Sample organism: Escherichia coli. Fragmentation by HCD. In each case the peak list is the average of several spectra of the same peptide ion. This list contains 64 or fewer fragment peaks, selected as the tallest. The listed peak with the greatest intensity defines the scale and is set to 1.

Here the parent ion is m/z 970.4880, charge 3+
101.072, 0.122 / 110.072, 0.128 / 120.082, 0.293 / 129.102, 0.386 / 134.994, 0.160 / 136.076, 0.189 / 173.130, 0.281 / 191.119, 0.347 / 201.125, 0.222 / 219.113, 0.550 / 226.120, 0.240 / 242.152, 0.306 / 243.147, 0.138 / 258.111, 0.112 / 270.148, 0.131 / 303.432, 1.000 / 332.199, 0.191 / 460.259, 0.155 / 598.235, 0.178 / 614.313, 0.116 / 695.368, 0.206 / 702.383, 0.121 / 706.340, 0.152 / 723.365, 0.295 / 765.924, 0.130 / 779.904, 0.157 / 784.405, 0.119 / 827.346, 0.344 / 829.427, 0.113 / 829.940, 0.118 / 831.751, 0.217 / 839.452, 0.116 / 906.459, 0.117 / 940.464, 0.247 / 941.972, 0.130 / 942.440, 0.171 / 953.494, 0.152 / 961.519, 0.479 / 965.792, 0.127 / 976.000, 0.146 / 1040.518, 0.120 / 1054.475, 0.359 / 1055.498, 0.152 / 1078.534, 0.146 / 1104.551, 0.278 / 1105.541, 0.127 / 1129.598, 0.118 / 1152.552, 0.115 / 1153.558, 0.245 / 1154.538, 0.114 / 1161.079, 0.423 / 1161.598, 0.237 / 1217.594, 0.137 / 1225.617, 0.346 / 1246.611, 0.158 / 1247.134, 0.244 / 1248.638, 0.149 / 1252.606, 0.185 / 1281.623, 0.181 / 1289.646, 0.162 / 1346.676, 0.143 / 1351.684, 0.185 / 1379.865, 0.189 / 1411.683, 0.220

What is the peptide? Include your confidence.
{"AFLQELQEASDRGIVVVNLTQC[+57.0215]M[+15.9949]SGK": "secure"}

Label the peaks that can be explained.
101.072 Q immonium, 120.082 F immonium, 129.102 y_1-H2O, 191.119 a_2, 219.113 b_2, 242.152 int. LQ, 258.111 int. QE, 332.199 b_3, 460.259 b_4, 598.235 y_5, 702.383 b_6, 723.365 b_13++, 779.904 b_14++, 827.346 y_7, 829.427 b_15++, 829.940 b_15++ isotope, 839.452 y_15++, 976.000 y_18++, 1040.518 y_19++, 1054.475 y_9, 1104.551 y_20++, 1153.558 y_10, 1161.079 y_21++, 1161.598 y_21++ isotope, 1225.617 y_22++, 1252.606 y_11, 1289.646 y_23++, 1351.684 y_12

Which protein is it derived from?
L-asparaginase 1 (ansA, P0A962), residues 252 to 277.

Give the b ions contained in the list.
b2, b3, b4, b6, b13, b14 and b15.

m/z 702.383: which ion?
The peak at m/z 702.383 belongs to b_6, i.e. the first 6 residues (AFLQEL), charge 1+.

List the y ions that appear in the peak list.
y5, y7, y9, y10, y11, y12, y15, y18, y19, y20, y21, y22 and y23.